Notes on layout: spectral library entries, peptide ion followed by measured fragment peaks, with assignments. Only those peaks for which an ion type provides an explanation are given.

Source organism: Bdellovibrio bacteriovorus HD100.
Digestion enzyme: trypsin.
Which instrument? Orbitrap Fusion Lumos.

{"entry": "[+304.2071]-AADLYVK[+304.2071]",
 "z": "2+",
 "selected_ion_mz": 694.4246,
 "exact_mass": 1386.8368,
 "ms2": {"300.155": [36, "int ADL"],"305.214": [245, "whole tag"],"348.256": [143, "a1"],"376.252": [413, "b1"],"419.289": [26, "a2"],"447.289": [170, "b2"],"451.320": [789, "y1"],"550.388": [454, "y2"],"562.315": [1000, "b3"],"647.406": [42, "a4"],"675.398": [601, "b4"],"685.422": [37, "parent-H2O(2+)"],"713.451": [387, "y3"],"810.466": [173, "a5"],"826.536": [398, "y4"],"838.461": [905, "b5"],"909.541": [46, "a6"],"937.530": [480, "b6"],"941.561": [134, "y5"],"1012.599": [205, "y6"]}}
Match confidence: high

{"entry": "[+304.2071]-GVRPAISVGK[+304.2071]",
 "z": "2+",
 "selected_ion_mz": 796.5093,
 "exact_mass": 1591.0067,
 "ms2": {"305.214": [112, "whole tag"],"362.239": [36, "b1"],"451.321": [102, "y1"],"461.304": [56, "b2"],"508.342": [206, "y2"],"589.409": [37, "a3"],"600.378": [102, "b3-NH3"],"607.407": [45, "y3"],"617.406": [300, "b3"],"694.441": [151, "y4"],"768.467": [43, "b5-NH3"],"787.507": [148, "parent-H2O(2+)"],"787.997": [1000, "parent-NH3(2+)"],"870.583": [45, "a6"],"881.553": [80, "b6-NH3"],"898.579": [71, "b6"],"968.588": [50, "b7-NH3"],"975.614": [243, "y7"],"985.610": [35, "b7"],"1056.687": [95, "a8"],"1067.658": [49, "b8-NH3"],"1084.682": [79, "b8"],"1113.704": [34, "y8-H2O"],"1114.687": [34, "y8-NH3"],"1141.700": [86, "b9"]}}
Match confidence: high

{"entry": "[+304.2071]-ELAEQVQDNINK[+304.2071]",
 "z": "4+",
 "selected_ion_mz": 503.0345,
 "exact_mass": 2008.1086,
 "ms2": {"305.214": [273, "whole tag"],"343.161": [72, "int VQD"],"406.261": [107, "a1"],"434.257": [913, "b1"],"451.319": [556, "y1"],"547.340": [956, "b2"],"565.362": [1000, "y2"],"590.379": [72, "a3"],"618.378": [929, "b3"],"678.447": [92, "y3"],"747.421": [409, "b4"],"792.493": [89, "y4"],"847.483": [55, "a5"],"875.478": [417, "b5"],"907.515": [50, "y5"],"957.523": [51, "b6-NH3"],"974.542": [77, "b6"]}}
Match confidence: high

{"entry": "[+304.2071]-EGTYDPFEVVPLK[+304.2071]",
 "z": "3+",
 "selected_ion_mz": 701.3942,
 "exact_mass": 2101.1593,
 "ms2": {"213.086": [16, "int DP"],"217.133": [97, "int PF-CO"],"245.128": [97, "int PF"],"277.118": [43, "int FE"],"279.097": [44, "int YD"],"305.215": [23, "whole tag"],"331.232": [139, "y3(2+)"],"374.171": [291, "int PFE"],"434.257": [48, "b1"],"451.320": [318, "y1"],"489.198": [34, "int DPFE"],"564.403": [127, "y2"],"574.314": [21, "b3-H2O"],"592.326": [123, "b3"],"661.457": [800, "y3"],"727.396": [16, "a4"],"737.377": [23, "b4-H2O"],"755.387": [116, "b4"],"760.525": [60, "y4"],"852.408": [33, "b5-H2O"],"870.415": [1000, "b5"],"967.469": [40, "b6"],"1114.540": [37, "b7"],"1243.577": [110, "b8"],"1342.651": [20, "b9"]}}
Match confidence: high

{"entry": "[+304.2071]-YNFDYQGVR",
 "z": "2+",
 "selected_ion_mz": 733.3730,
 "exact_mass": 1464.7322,
 "ms2": {"257.160": [39, "y2-NH3"],"305.214": [147, "whole tag"],"314.182": [57, "y3-NH3"],"331.208": [63, "y3"],"349.150": [43, "int YQG"],"440.284": [51, "a1"],"442.239": [36, "y4-NH3"],"459.265": [36, "y4"],"468.277": [112, "b1"],"582.319": [104, "b2"],"605.303": [36, "y5-NH3"],"622.329": [1000, "y5"],"701.393": [53, "a3"],"720.330": [43, "y6-NH3"],"724.860": [47, "parent-NH3(2+)"],"729.388": [48, "b3"],"737.353": [73, "y6"],"844.414": [444, "b4"],"884.425": [45, "y7"],"981.436": [31, "y8-NH3"],"998.468": [101, "y8"],"1007.475": [56, "b5"],"1135.535": [45, "b6"],"1192.552": [47, "b7"],"1291.619": [34, "b8"]}}
Match confidence: high